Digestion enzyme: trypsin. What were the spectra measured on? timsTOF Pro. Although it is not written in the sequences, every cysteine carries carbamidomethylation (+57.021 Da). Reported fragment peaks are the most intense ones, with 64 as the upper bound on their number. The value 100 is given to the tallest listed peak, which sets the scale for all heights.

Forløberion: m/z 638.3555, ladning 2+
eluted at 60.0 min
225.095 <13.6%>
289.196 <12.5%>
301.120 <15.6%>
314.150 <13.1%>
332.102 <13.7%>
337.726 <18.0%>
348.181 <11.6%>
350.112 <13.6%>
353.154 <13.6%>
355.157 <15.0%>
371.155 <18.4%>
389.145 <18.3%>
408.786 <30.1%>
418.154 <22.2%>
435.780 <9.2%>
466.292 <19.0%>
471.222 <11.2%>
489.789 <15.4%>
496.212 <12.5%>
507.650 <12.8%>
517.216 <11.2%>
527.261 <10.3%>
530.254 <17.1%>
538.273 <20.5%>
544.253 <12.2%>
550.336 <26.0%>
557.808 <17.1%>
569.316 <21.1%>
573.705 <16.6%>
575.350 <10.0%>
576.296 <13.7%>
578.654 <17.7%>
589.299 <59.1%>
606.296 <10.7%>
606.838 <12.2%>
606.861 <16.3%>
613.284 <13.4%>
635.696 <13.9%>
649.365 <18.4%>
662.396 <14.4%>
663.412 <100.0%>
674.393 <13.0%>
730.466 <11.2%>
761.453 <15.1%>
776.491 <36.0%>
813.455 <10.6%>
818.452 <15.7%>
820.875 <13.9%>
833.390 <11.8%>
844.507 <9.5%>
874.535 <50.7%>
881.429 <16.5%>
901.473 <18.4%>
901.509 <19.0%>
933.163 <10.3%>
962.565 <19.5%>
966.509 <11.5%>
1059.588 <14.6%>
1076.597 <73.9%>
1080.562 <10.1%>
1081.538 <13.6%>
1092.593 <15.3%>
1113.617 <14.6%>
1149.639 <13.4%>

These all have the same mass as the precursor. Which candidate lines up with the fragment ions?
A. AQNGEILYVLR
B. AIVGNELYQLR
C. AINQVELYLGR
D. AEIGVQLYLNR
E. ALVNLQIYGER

The peptide is AQNGEILYVLR (A).

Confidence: 99%
Peak annotations:
- y4, 550.336
- y5, 663.412
- y6, 776.491
- y8, 962.565
- y9, 1076.597
- b3, 314.150
- b6, 613.284
- y9-17, 1059.588
- b4-18, 353.154